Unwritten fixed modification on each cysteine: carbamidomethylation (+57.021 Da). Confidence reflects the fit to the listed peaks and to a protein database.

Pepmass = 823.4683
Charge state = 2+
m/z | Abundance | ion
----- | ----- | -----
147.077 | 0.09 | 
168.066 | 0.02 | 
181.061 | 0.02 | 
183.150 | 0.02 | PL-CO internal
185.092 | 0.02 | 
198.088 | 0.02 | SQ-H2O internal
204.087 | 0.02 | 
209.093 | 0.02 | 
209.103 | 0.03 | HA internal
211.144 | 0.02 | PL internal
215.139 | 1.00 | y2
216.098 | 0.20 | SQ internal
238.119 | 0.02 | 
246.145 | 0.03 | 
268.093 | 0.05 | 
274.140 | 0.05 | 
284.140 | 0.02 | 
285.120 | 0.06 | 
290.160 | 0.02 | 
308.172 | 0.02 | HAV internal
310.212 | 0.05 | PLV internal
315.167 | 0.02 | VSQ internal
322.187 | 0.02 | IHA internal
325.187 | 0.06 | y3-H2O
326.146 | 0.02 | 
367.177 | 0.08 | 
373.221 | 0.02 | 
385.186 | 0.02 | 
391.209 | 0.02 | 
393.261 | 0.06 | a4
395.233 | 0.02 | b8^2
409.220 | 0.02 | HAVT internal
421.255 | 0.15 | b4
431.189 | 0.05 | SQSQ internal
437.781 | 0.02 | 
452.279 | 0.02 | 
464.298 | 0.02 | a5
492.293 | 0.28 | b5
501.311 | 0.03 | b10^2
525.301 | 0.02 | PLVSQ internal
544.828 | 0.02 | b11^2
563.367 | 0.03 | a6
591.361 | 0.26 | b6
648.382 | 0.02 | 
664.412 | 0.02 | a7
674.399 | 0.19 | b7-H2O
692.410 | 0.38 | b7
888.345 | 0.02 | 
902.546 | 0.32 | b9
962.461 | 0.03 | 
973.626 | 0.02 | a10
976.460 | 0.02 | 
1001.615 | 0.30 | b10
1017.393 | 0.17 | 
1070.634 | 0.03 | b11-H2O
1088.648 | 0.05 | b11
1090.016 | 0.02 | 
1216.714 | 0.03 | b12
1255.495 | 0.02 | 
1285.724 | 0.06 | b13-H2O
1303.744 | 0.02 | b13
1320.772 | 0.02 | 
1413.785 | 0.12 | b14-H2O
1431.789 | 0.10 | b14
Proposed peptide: AVIHAVTPLVSQSQPV, 0.98
Mods: none | Chemical formula: C74H124N20O22 | Precursor mass error: +1.3 ppm | Share of listed intensity explained: 81% | Bonds covered: 11 of 15 | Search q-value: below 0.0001 | Organism: Mus musculus | Neutral mass: 1644.922 Da | Residues the ladder does not order: A1-H4, P15-V16

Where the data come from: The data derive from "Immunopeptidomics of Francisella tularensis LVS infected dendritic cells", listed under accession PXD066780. Measurement was carried out with no protease digestion. Instrument = Q Exactive.